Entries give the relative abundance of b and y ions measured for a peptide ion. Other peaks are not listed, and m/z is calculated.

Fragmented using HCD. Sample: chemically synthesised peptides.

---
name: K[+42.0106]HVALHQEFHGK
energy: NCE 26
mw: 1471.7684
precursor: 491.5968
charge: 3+
mz: [147.113,204.134,308.172,341.193,364.714,373.185,407.240,428.743,441.714,478.277,488.262,493.264,498.257,533.775,566.799,583.309,591.361,617.304,635.328,651.839,663.839,728.420,745.363,882.422,995.506,1066.543,1132.590]
intensity: [10,32,61,9,44,13,18,26,29,15,15,25,10,32,11,100,44,30,28,55,23,16,49,7,2,3,10]
ion: ["y1","y2","b2","y3","b6++","y6++","b3","b7++","y7++","b4","y4","b8++","y8++","y9++","b9++","y10++","b5","y5","b10++","y11++","b11++","b6","y6","y7","y8","y9","b9"]

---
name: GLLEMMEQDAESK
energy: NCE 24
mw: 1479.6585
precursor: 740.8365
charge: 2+
mz: [171.113,234.145,284.197,413.239,544.280,549.251,655.784,675.320,677.310,806.353,937.393,1047.448,1068.434,1197.476,1247.528,1310.560]
intensity: [16,36,38,28,22,22,51,15,31,64,75,13,100,74,15,27]
ion: ["b2","y2","b3","b4","b5","y5","y11++","b6","y6","y7","y8","b9","y9","y10","b11","y11"]

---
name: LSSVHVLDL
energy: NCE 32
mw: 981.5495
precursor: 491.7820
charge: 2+
mz: [132.102,201.123,247.129,262.645,312.179,360.213,387.224,426.235,459.281,524.283,596.340,623.351,695.409,736.435,782.441,851.462,869.473]
intensity: [58,71,57,6,3,2,2,2,3,50,48,100,6,19,40,49,77]
ion: ["y1","b2","y2","b5++","b6++","y3","b4","b8++","y4","b5","y5","b6","y6","b7","y7","b8","y8"]

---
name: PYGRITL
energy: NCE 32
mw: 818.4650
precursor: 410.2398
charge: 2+
mz: [132.102,233.150,237.627,261.123,344.692,474.246,559.356,688.378,722.420]
intensity: [3,2,2,2,1,3,49,1,100]
ion: ["y1","y2","b4++","b2","b6++","b4","y5","b6","y6"]

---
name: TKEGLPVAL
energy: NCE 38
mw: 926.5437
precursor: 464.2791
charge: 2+
mz: [132.102,203.139,230.150,313.679,359.193,399.260,416.214,529.298,626.351,725.419,796.456]
intensity: [100,55,15,16,7,7,5,42,12,17,2]
ion: ["y1","y2","b2","b6++","b3","y4","b4","b5","b6","b7","b8"]